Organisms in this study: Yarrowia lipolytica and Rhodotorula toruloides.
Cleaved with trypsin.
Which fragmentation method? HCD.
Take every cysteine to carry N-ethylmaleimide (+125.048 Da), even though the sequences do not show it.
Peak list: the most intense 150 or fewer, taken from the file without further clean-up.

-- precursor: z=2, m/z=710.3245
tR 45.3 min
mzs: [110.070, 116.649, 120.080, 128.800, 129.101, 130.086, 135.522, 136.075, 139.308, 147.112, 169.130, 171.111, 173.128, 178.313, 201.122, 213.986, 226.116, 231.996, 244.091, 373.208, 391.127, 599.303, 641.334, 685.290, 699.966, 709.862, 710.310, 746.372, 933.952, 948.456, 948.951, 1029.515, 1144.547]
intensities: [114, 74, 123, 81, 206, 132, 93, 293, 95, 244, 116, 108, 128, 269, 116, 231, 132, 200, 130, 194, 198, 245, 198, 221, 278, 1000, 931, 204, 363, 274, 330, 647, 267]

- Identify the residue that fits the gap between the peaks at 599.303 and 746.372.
  A residue mass of 147.068, that of phenylalanine (F), matches the observed gap of 147.069.

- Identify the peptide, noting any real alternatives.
  AGM[Oxidation]DPSVFPEPEK
Confidence in the match: confident, 99%

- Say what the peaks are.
  120.080 imm(F); 129.101 y(1)-H2O; 130.086 y(1)-NH3; 147.112 y(1); 373.208 y(3); 391.127 b(4); 599.303 y(5); 746.372 y(6); 1029.515 y(9); 1144.547 y(10)

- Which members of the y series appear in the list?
  y1, y3, y5, y6, y9 and y10.

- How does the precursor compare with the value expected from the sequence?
  The m/z should be 710.3267 in theory, so the error is -3.1 ppm.